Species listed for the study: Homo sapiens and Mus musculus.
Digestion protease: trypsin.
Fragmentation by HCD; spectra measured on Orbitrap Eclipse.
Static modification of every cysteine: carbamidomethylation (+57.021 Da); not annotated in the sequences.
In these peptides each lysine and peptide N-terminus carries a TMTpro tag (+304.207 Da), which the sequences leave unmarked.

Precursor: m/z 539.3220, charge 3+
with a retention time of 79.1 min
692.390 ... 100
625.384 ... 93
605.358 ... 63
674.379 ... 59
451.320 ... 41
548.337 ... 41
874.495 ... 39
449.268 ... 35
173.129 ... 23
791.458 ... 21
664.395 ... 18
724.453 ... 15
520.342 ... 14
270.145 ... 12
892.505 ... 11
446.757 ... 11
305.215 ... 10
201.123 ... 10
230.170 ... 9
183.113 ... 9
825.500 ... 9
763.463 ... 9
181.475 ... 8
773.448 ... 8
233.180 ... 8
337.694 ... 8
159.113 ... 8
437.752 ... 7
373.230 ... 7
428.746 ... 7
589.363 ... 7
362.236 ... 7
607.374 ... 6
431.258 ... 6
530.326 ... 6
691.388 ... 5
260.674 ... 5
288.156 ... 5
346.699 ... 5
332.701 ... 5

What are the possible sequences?
GSVGSVTVSSK
Certainty: almost certain

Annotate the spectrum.
int(VT-CO) 173.129 | int(VT-H2O) 183.113 | int(VT) 201.123 | y2-H2O^2+ 260.674 | int(SVT-H2O) 270.145 | int(SVT) 288.156 | tag ion 305.215 | b1 362.236 | b2-H2O 431.258 | b2 449.268 | y1 451.320 | a3 520.342 | b3-H2O 530.326 | b3 548.337 | b4 605.358 | y3-H2O 607.374 | y3 625.384 | a5 664.395 | b5-H2O 674.379 | b5 692.390 | y4 724.453 | a6 763.463 | b6-H2O 773.448 | b6 791.458 | y5 825.500 | b7-H2O 874.495 | b7 892.505

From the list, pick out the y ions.
y1, y3, y4 and y5.

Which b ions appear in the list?
b1, b2, b3, b4, b5, b6 and b7.

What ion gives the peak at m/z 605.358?
m/z 605.358 is assigned as b4, that is, the first 4 residues (GSVG), charge 1+.

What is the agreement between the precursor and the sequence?
The deviation from the calculated m/z of 539.3219 is +0.2 ppm.